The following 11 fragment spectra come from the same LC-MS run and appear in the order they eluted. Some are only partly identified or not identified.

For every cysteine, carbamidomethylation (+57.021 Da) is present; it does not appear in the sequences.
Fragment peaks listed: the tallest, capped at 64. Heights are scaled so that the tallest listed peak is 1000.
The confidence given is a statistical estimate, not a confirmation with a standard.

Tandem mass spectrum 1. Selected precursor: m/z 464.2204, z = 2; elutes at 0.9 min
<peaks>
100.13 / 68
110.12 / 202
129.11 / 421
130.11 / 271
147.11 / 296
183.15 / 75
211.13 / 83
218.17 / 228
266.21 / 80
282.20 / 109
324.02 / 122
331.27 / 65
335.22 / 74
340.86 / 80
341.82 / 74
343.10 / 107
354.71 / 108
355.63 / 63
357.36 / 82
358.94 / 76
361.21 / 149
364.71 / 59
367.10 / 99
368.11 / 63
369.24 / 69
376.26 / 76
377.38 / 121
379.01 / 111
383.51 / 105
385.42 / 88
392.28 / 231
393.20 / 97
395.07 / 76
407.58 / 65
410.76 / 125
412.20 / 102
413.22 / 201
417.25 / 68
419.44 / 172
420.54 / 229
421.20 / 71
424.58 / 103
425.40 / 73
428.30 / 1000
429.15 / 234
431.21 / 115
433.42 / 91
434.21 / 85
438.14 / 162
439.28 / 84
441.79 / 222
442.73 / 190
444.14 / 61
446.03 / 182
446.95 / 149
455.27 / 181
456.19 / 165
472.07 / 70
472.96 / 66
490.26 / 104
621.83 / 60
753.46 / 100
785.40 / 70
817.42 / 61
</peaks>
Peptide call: unknown
Neutral mass: 926.426 Da

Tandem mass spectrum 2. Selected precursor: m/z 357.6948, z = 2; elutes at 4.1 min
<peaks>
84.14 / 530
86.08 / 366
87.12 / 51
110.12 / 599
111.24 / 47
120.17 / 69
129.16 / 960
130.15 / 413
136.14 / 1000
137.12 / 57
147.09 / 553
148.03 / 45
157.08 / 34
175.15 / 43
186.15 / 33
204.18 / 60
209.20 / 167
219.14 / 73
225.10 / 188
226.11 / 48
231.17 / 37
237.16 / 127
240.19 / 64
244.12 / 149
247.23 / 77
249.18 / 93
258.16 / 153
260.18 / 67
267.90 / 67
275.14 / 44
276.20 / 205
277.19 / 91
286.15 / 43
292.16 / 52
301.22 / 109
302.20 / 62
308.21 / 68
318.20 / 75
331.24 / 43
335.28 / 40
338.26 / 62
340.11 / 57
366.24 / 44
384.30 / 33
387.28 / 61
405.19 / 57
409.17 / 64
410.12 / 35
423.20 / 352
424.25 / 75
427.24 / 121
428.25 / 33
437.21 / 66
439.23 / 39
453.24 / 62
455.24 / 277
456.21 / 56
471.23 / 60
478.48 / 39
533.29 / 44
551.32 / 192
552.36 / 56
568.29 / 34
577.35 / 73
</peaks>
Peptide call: unknown
Neutral mass: 713.375 Da

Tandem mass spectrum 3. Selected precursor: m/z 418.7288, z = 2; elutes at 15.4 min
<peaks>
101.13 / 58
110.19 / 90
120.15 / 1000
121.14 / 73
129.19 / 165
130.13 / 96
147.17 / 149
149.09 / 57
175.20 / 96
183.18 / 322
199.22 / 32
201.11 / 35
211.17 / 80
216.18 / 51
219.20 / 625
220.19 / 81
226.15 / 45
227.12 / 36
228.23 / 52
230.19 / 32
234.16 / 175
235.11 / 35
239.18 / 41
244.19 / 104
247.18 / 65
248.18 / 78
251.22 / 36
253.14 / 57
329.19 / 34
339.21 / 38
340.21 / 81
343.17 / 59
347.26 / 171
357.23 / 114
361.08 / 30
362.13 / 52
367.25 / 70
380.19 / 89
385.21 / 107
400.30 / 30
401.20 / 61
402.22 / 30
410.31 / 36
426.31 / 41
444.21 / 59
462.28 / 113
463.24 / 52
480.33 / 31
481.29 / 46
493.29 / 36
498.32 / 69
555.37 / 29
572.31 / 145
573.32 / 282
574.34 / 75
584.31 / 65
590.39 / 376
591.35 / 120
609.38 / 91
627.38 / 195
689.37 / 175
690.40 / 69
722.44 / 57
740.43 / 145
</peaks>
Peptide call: FVQDLSK
ID confidence: secure, 98%
Not ruled out: n/a
Chemical formula: C38H61N9O12; Error: -1.1 ppm; Protein match: UTP--glucose-1-phosphate uridylyltransferase (UGP2, Q16851); Neutral mass: 835.443 Da
What each peak is: 129.19 = y1-H2O, 147.17 = y1, 216.18 = y2-H2O, 219.20 = a2, 234.16 = y2, 247.18 = b2, 347.26 = y3 or a3, 357.23 = b3-H2O, 444.21 = y4-H2O, 462.28 = y4, 572.31 = y5-H2O, 573.32 = y5-NH3, 574.34 = y5-NH3 isotope, 590.39 = y5, 591.35 = y5 isotope, 689.37 = y6, 690.40 = b6

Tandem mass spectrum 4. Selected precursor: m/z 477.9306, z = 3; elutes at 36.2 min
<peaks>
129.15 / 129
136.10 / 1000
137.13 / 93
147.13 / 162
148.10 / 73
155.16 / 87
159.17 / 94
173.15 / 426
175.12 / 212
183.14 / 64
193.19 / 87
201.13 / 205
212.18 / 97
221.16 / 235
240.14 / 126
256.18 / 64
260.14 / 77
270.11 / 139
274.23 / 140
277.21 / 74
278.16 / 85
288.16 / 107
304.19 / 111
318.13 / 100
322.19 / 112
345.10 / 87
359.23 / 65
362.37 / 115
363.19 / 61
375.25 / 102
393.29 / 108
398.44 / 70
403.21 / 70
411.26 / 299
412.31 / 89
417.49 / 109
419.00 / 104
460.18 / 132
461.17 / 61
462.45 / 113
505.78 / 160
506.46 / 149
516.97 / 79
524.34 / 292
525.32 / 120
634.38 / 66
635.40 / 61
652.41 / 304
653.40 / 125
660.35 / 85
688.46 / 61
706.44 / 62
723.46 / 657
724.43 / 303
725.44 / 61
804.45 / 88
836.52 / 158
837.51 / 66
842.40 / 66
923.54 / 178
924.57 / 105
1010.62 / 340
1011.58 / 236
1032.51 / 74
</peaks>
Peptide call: no reliable match
Neutral mass: 1430.770 Da

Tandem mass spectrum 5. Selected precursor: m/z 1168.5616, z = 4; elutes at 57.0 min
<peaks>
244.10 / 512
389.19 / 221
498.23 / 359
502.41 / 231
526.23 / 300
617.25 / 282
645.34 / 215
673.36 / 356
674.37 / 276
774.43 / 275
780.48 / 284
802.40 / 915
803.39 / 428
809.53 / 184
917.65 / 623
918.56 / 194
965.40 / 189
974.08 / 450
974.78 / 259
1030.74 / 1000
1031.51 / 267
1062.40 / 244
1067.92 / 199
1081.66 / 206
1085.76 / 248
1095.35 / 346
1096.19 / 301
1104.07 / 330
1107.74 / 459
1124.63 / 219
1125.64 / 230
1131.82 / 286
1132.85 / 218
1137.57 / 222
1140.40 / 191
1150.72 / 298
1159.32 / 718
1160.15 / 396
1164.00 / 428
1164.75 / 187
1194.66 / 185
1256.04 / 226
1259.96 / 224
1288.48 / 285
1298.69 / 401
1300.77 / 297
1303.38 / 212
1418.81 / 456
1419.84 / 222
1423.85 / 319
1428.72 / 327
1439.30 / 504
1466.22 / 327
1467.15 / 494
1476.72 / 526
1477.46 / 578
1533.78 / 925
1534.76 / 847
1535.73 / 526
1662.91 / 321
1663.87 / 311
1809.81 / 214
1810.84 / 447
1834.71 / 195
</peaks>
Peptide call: no confident match
Neutral mass: 4670.217 Da

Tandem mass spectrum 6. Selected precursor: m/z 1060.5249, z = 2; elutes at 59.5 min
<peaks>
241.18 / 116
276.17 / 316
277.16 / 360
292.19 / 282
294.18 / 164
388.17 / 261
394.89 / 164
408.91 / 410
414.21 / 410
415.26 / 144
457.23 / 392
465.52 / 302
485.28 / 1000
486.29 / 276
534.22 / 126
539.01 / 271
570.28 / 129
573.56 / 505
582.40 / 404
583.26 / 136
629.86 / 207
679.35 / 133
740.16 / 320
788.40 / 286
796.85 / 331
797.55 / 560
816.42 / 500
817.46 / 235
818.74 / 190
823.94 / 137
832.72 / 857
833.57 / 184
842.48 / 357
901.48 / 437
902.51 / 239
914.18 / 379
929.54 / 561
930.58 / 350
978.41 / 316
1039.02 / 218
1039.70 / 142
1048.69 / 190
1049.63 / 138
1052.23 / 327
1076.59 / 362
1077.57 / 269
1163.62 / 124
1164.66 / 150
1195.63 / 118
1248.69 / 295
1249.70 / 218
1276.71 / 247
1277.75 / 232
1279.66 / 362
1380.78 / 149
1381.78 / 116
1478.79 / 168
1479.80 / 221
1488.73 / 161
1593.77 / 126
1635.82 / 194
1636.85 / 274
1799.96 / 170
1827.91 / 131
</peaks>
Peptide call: no confident match
Neutral mass: 2119.035 Da

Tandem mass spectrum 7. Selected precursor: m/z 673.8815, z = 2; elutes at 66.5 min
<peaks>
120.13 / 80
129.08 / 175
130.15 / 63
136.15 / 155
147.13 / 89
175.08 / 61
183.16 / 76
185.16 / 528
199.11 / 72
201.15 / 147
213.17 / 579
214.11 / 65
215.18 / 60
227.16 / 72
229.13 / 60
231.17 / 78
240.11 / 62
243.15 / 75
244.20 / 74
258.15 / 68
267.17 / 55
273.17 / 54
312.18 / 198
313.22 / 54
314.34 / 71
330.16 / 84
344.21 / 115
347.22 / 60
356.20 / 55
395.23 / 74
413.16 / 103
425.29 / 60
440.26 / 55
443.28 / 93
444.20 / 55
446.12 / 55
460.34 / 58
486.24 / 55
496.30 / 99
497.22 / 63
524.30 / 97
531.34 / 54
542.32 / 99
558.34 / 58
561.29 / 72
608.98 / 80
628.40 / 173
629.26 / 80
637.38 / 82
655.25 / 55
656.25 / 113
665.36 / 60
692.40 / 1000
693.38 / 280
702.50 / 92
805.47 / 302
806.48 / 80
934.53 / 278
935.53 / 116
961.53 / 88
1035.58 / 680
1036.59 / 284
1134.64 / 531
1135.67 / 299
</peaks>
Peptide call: LVVTELPVSFSR
ID confidence: probable, 85%
Not ruled out: n/a
Chemical formula: C62H103N15O18; Error: -9.0 ppm; Neutral mass: 1345.748 Da
What each peak is: 120.13 = F immonium, 175.08 = y1, 185.16 = a2, 213.17 = b2, 312.18 = b3, 395.23 = b4-H2O, 413.16 = b4, 496.30 = y4, 524.30 = b5-H2O, 542.32 = b5, 637.38 = b6-H2O, 692.40 = y6, 693.38 = y6 isotope, 805.47 = y7, 806.48 = y7 isotope, 934.53 = y8, 935.53 = y8 isotope, 1035.58 = y9, 1036.59 = y9 isotope, 1134.64 = y10, 1135.67 = y10 isotope

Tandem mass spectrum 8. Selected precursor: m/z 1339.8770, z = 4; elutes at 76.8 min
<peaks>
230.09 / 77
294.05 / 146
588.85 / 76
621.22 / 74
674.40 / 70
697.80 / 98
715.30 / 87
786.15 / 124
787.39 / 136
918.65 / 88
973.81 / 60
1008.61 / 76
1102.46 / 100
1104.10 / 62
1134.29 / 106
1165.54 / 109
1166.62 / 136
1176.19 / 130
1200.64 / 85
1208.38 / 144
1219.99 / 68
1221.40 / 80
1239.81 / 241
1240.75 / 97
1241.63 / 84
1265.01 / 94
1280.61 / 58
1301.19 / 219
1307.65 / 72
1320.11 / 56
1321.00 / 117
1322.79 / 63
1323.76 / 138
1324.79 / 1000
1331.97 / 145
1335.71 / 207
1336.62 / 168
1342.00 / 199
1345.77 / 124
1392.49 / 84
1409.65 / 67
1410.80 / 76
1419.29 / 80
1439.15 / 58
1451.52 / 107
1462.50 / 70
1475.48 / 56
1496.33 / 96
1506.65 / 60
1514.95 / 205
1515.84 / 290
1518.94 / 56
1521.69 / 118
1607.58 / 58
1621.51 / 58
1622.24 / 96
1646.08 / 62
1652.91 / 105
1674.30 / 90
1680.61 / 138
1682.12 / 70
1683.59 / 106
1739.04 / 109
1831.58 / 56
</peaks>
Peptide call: no peptide assigned
Neutral mass: 5355.479 Da

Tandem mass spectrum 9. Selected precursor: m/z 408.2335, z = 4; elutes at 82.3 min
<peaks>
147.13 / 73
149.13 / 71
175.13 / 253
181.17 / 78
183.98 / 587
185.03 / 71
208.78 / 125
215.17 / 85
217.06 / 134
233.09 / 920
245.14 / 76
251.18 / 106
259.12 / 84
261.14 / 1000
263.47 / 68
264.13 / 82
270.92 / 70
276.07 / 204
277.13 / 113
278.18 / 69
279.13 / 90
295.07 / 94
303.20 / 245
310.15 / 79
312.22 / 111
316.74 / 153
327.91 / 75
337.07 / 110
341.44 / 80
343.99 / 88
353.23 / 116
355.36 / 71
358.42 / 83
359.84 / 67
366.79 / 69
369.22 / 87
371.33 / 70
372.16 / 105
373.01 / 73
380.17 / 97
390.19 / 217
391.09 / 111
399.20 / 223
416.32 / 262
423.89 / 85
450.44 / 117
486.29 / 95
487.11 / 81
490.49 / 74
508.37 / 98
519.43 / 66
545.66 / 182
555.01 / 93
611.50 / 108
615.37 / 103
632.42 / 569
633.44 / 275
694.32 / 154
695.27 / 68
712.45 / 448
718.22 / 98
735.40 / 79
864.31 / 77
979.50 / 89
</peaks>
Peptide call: no confident match
Neutral mass: 1628.905 Da

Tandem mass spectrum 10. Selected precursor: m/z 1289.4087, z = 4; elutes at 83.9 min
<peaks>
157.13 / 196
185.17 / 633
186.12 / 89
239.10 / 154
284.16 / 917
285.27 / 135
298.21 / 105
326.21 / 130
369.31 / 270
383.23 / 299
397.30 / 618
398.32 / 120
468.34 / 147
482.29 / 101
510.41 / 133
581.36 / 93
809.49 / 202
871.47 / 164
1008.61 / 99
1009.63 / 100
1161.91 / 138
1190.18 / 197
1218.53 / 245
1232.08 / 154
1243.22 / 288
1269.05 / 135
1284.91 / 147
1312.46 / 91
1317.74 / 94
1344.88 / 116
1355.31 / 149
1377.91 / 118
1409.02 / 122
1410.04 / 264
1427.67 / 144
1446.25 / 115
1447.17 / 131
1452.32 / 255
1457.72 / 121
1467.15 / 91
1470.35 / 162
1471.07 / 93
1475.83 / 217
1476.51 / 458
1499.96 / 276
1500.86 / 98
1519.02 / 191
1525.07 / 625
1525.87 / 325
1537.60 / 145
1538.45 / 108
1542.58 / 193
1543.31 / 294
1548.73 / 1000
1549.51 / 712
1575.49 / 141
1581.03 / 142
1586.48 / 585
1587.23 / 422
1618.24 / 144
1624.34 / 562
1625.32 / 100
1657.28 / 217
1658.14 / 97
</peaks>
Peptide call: unknown
Neutral mass: 5153.606 Da

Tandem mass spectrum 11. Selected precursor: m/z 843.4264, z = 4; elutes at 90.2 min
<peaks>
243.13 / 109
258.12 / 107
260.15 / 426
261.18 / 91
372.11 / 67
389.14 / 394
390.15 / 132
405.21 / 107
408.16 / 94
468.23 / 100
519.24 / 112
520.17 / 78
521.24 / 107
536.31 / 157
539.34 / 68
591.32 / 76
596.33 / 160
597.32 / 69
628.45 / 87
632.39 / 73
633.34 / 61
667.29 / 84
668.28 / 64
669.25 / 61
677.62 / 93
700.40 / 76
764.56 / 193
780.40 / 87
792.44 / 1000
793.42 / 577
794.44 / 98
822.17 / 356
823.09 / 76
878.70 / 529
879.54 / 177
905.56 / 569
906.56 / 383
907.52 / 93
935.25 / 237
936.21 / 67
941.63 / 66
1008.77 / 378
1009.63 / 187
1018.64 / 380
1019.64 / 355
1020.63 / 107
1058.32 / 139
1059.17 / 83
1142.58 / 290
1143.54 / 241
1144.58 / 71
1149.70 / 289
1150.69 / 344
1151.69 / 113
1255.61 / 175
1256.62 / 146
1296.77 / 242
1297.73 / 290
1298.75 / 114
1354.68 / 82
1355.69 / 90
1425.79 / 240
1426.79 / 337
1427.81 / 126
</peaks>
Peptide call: no peptide assigned
Neutral mass: 3369.676 Da

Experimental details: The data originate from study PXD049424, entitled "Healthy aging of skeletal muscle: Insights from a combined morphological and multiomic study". The sample was taken from Homo sapiens. Label-free proteomic profiling of healthy human skeletal muscle biopsies from two groups, to describe molecular differences in muscle under physiological conditions. The proteomes of the two groups were compared as part of a combined morphological, transcriptomic and proteomic study. Sample details: material: skeletal muscle biopsy; clinical group: healthy (no neuromuscular disorder); extract: whole tissue protein lysate, tryptic digest. Proteolysis was carried out with trypsin. Recorded with HCD fragmentation (instrument: Orbitrap Fusion Lumos). Fragments were measured at unit resolution, so match them within 0.5 m/z.